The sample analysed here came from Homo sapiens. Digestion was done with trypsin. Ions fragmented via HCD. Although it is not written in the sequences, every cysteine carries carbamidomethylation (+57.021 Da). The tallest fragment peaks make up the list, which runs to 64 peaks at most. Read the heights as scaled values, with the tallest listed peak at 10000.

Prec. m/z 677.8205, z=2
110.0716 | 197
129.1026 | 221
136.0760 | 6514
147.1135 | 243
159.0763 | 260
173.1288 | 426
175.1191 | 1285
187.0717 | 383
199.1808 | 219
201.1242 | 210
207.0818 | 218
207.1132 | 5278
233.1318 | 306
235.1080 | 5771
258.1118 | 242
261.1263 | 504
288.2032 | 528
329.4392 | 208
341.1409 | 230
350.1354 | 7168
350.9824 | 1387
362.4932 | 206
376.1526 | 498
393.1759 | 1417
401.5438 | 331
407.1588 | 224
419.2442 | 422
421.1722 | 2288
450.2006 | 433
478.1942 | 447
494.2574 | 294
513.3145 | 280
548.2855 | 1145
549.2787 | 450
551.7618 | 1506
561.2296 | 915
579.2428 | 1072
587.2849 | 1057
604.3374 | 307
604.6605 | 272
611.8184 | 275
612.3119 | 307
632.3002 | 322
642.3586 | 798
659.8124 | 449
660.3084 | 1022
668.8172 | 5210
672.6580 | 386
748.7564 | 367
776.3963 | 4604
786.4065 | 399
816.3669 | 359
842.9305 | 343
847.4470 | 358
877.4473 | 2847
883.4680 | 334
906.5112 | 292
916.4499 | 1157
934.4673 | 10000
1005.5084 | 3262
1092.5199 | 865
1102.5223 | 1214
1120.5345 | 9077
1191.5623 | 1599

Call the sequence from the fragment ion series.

A neutral mass of 1353.626 Da follows from the precursor at m/z 677.8205 with charge 2+.

From the C-terminus, the y series, with water plus one proton (19.018) as its origin:
y1 175.1191: +156.1013 = R
y2 288.2032: +113.0841 = L/I
y3 419.2442: +131.0410 = M
y4 548.2855: +129.0413 = E
y6 776.3963: +228.1108 = a gap (could be D + L/I, or E + V, or M + P, in either order)
y7 877.4473: +101.0510 = T
y8 934.4673: +57.0200 = G
y9 1005.5084: +71.0411 = A
y10 1120.5345: +115.0261 = D
y11 1191.5623: +71.0278 = A
What is left from the last y ion to MH+: 163.07 = Y

Series: b; read from: N-terminus; start: a proton (1.007):
b2 235.1080: +234.1007 = a gap (could be A + Y, or F + S, or H + P, in either order)
b3 350.1354: +115.0274 = D
b4 421.1722: +71.0368 = A
b5 478.1942: +57.0220 = G
b6 579.2428: +101.0486 = T

Putting the steps together: YADAGT{228.1108}EMLR. This is not a full sequence. L stands for leucine or isoleucine, which have the same mass.

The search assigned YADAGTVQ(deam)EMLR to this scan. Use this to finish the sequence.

228.1108: VQ(deam), 228.111 by calculation
Whole peptide: calculated 1353.623 Da, measured 1353.626.

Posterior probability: 0.99
Fragment matches: Imm-Y at 136.0760; int GT at 159.0763; int TV-CO at 173.1288; y1 at 175.1191; int AD at 187.0717; int TV at 201.1242; a2 at 207.1132; b2 at 235.1080; y2 at 288.2032; b3 at 350.1354; a4 at 393.1759; y3 at 419.2442; b4 at 421.1722; a5 at 450.2006; b5 at 478.1942; y4 at 548.2855; y10-H2O^2+ at 551.7618; b6-H2O at 561.2296; b6 at 579.2428; y11-H2O^2+ at 587.2849; parent-H2O^2+ at 668.8172; y6 at 776.3963; y7 at 877.4473; y8-H2O at 916.4499; y8 at 934.4673; y9 at 1005.5084; y10-H2O at 1102.5223; y10 at 1120.5345; y11 at 1191.5623